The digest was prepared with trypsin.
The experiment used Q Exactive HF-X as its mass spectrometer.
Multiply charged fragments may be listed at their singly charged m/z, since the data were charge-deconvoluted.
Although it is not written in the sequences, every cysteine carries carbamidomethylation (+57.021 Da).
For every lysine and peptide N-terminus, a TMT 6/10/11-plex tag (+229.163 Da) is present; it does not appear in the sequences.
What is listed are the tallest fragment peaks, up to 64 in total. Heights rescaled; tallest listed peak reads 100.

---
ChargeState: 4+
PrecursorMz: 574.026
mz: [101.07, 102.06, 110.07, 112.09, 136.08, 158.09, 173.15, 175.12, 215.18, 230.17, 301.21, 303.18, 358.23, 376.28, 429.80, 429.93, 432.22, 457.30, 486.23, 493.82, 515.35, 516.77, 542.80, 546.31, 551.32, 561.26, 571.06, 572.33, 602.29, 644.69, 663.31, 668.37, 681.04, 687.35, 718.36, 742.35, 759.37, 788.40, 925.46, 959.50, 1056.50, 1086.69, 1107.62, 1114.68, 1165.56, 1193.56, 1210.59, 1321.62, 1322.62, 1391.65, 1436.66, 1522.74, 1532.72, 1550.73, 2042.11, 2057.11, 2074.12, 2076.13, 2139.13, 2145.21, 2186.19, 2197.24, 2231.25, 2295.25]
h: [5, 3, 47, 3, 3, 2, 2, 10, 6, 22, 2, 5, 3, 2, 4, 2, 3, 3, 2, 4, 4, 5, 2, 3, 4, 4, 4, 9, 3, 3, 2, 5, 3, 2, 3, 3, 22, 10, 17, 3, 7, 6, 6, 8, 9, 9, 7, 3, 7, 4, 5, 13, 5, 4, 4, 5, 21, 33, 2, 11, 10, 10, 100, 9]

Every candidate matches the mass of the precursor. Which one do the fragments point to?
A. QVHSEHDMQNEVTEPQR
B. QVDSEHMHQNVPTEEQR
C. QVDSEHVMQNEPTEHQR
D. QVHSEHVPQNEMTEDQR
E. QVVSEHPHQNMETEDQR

Answer: B
Series b and y, matched ions: 7 for A, 13 for B, 7 for C, 5 for D and 4 for E.

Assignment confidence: 99%
Ions assigned: 175.12 y1, 303.18 y2, 432.22 y3, 561.26 y4, 759.37 y6, 358.23 b1, 457.30 b2, 572.33 b3, 788.40 b5, 925.46 b6, 1056.50 b7, 1193.56 b8, 1321.62 b9, 158.09 y1-NH3, 1165.56 a8, 101.07 imm(Q), 102.06 imm(E), 110.07 imm(H), 112.09 imm(R-NH3), 230.17 tag ion